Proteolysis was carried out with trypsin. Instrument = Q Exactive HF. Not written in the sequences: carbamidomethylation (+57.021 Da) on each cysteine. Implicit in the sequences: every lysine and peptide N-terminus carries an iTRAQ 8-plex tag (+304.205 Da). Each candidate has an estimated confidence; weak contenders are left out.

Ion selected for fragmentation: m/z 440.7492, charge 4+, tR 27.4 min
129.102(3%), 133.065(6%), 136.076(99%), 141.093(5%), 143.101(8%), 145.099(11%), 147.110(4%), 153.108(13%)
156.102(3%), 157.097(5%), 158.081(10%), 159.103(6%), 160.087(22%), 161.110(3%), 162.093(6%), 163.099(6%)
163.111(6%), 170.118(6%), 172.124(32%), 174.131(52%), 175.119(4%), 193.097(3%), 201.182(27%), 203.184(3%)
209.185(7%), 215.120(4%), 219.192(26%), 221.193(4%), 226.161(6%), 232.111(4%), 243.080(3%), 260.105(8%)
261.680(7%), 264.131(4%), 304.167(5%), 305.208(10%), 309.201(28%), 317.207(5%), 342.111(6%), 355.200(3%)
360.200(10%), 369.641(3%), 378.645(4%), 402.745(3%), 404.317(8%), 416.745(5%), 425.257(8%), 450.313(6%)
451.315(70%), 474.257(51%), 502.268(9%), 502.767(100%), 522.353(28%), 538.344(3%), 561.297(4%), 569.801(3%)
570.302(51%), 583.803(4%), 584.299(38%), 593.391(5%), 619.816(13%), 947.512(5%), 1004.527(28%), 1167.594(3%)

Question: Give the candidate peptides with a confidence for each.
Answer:
#1 REELDGYAAK, near certain, 99%

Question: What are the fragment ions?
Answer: 502.767 is b6++, 136.076 is Imm-Y, 451.315 is y1, 474.257 is b5++, 584.299 is b7++, 522.353 is y2, 1004.527 is b6, 619.816 is b8++, 360.200 is b3++, 261.680 is y2++, 226.161 is y1++, 593.391 is y3, 947.512 is b5, 416.745 is b4++, 1167.594 is b7

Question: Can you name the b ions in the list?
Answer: b3, b4, b5, b6, b7 and b8.

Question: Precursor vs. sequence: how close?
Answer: Referenced to the computed m/z of 440.7504, the error is -2.8 ppm.

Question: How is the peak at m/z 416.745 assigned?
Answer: m/z 416.745 is b4++: the first 4 residues (REEL), charge 2+.